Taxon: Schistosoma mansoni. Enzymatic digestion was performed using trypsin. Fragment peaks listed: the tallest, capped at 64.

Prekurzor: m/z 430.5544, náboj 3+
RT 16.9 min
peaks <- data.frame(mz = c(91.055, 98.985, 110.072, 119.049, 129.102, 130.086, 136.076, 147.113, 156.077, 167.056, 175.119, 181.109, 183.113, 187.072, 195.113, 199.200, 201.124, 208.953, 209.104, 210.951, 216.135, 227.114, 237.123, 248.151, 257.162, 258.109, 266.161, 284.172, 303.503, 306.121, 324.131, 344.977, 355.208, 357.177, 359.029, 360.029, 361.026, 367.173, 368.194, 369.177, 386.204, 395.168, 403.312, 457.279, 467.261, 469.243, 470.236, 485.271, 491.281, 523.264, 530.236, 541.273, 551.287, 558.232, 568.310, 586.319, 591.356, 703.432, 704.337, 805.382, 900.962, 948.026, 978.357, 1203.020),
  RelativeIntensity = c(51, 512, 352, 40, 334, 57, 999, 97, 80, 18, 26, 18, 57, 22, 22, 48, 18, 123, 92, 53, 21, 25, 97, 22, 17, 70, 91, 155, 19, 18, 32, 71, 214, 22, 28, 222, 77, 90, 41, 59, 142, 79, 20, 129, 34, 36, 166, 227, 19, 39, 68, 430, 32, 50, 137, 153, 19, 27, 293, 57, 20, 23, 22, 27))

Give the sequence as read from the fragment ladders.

Precursor at m/z 430.5544 and 3+, hence neutral mass 1288.641 Da.

y series, read from the C-terminus, starting from water plus a proton (19.018):
y1 147.113: +128.095 = K
y2 284.172: +137.059 = H
y3 355.208: +71.036 = A
y4 470.236: +115.028 = D
y5 541.273: +71.037 = A
y6 704.337: +163.064 = Y
y7 805.382: +101.045 = T
What remains between the final y ion and the whole peptide (MH+)? 484.27 = unidentified residues

Starting from a proton (1.007), the b series reads from the N-terminus:
b 257.162: +256.155 = a gap (could be K + Q, in either order)
b 386.204: +129.042 = E
b 485.271: +99.067 = V
b 586.319: +101.048 = T

Reading, N- to C-terminus: [256.155]EVTYADAHK (unresolved stretches are given as masses).

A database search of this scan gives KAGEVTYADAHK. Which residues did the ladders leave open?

Gap 256.155 -> KAG (256.154)
Whole peptide: calculated 1288.641 Da, measured 1288.641.

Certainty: firm
Identified fragments:
110.072  imm(H)
129.102  y1-H2O+
130.086  y1-NH3+
136.076  imm(Y)
147.113  y1+
181.109  internal AH-CO
183.113  b2-NH3+
187.072  internal GE
201.124  internal VT
209.104  internal AH
257.162  b3+
258.109  internal AGE
266.161  y2-H2O+
284.172  y2+
324.131  internal DAH
355.208  y3+
357.177  internal AGEV
368.194  b4-H2O+
369.177  b4-NH3+
386.204  b4+
395.168  internal ADAH
457.279  a5+
467.261  b5-H2O+
470.236  y4+
485.271  b5+
523.264  y5-H2O+
541.273  y5+
568.310  b6-H2O+
586.319  b6+
704.337  y6+
805.382  y7+